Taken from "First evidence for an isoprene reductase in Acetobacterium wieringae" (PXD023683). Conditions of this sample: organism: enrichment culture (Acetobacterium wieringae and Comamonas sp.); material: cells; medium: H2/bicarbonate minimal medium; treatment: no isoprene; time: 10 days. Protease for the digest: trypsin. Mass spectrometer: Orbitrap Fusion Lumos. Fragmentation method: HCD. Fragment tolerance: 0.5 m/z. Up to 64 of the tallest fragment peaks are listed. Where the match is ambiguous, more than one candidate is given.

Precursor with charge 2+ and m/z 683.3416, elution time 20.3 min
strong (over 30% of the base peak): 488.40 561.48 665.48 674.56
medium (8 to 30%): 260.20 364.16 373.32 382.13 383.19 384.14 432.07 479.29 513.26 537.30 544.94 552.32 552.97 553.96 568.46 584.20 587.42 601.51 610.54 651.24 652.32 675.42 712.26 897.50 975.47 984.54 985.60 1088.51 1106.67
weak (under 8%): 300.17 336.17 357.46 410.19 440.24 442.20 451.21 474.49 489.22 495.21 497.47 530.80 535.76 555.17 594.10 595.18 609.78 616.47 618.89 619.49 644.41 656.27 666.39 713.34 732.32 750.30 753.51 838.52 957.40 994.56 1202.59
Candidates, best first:
* EN[Deamidated]HSGSHKDIIK - near certain, 98%
Chemical formula: C57H92N18O21; Calculated mass: 1364.6684 Da; Precursor error: +0.1 ppm; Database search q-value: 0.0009; Neutral mass: 1364.669 Da; Residues the ladder does not order: G5-S6, I11-K12
Peak labels: 674.56 [precursor-H2O++]; 561.48 [y10++]; 488.40 [y4]; 984.54 [y9]; 552.32 [y10-H2O++]; 985.60 [y9 iso1]; 553.96 [b10++]; 382.13 [b3]; 364.16 [b3-H2O]; 897.50 [y8]; 260.20 [y2]; 975.47 [b9-H2O]; 373.32 [y3]; 1088.51 [b10-H2O]; 732.32 [b7-H2O]; 753.51 [y6]; 595.18 [b6-H2O]; 451.21 [b4-H2O]; 489.22 [y4 iso1]; 750.30 [b7]; 1202.59 [b11-NH3]; 618.89 [y11++]; 616.47 [y5]